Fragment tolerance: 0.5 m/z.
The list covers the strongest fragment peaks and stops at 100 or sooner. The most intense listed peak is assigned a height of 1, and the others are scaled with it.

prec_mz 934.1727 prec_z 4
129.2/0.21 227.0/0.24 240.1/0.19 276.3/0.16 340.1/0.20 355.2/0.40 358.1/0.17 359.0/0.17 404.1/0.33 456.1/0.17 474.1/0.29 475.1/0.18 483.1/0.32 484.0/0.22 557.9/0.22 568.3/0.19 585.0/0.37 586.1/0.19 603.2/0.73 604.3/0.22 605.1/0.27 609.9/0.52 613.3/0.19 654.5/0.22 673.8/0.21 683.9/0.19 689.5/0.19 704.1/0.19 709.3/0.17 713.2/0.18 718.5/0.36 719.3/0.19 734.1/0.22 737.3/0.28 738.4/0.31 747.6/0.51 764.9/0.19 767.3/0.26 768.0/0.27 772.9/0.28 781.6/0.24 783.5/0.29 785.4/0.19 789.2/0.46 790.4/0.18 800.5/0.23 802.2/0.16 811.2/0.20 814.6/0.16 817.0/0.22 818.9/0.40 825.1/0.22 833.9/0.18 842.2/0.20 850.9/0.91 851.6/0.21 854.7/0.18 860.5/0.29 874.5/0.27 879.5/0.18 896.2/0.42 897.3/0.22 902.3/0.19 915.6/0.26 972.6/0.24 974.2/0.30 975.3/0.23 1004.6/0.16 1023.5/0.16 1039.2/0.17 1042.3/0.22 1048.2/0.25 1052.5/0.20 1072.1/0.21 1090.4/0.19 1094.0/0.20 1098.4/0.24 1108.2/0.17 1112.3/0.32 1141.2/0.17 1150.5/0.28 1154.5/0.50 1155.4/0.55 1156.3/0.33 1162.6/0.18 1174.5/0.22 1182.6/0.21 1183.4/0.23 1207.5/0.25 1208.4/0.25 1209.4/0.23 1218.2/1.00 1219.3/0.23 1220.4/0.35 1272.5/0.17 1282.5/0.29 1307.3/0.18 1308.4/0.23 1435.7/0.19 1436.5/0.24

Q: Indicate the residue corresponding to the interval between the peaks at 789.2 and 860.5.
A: Gap of 71.3 observed, consistent with residue mass 71.0 for alanine (A).

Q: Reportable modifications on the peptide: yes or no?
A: The answer is yes: acetylation on the N-terminus, oxidation on M8 and oxidation on M23.

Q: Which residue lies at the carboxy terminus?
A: Lysine, symbol K.

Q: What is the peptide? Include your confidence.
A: (+42.01)-SQDTEVDM(+15.99)KDVELNELEPEKQPM(+15.99)NAADGAAAGEK
Estimated probability: 98%

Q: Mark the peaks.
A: b2-H2O = 240.1, y4 = 404.1, b4-H2O = 456.1, b4 = 474.1, y7 or b5 = 603.2, y13 2+ = 609.9, y8 or b12 2+ = 718.5, y9 = 789.2, y9 13C = 790.4, y17 2+ = 850.9, y10 = 860.5, b15 2+ = 896.2, y18 2+ = 915.6, y11 = 974.2, y11 13C = 975.3, b10 = 1207.5, y13 = 1218.2, y13 13C = 1219.3, b22 2+ = 1307.3, b12 = 1435.7

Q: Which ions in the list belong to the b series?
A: b4, b10, b12, b15 and b22.

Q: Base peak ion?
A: For m/z 1218.2, the assignment is y13: the last 13 residues (PMNAADGAAAGEK), charge 1+.

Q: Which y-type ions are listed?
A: y4, y9, y10, y11, y13, y17 and y18.